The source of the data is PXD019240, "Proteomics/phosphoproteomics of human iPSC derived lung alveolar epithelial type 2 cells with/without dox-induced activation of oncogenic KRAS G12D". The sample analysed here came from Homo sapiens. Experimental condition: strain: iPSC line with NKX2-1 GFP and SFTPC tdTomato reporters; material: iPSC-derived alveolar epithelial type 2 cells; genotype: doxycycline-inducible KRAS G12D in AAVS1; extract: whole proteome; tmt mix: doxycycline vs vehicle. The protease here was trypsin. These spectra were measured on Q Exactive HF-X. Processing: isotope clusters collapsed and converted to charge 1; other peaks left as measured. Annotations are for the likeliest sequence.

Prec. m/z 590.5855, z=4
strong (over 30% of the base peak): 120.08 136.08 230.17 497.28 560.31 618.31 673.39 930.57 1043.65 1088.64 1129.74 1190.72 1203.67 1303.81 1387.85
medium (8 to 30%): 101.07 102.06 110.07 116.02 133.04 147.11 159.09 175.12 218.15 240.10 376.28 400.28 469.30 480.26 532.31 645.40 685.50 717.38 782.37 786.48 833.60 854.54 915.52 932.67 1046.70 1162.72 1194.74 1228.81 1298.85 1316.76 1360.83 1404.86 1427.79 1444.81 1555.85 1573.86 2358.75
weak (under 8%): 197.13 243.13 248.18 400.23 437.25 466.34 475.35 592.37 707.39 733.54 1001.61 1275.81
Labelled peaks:
y_1 +R 175.12
y_3 +PQ 400.23
y_4 +P 497.28
y_5 +K[TMT6plex] 854.54
y_6 +F 1001.61
y_7 +S 1088.64
y_8 +D 1203.67
y_9 +I 1316.76
y_10 +Q 1444.81
y_11 +E 1573.86
b_2 +[TMT6plex]-GL 400.28
b_3 +C[Carbamidomethyl] 560.31
b_4 +L 673.39
b_5 +L 786.48
b_6 +E 915.52
y_4-NH3 480.26
y_10-NH3 1427.79
y_11-H2O 1555.85
a_3 532.31
a_4 645.40
internal SFK[TMT6plex] 592.37
internal DSFK[TMT6plex] 707.39
imm. Q 101.07
imm. E 102.06
imm. F 120.08
imm. C(cam) 133.04
tag ion 230.17
Potential peptides:
#1 [TMT6plex]-GLC[Carbamidomethyl]LLEQIDSFK[TMT6plex]PPQR [0.99]
PTMs: a TMT 6/10/11-plex tag on the N-terminus, carbamidomethylation on C3 and a TMT 6/10/11-plex tag on K12; Monoisotopic mass: 2358.3135 Da; Explained intensity: 49%; Bonds covered: 13 of 15; Protein match: HBS1-like protein (HBS1L, Q9Y450); Position in protein: 467-482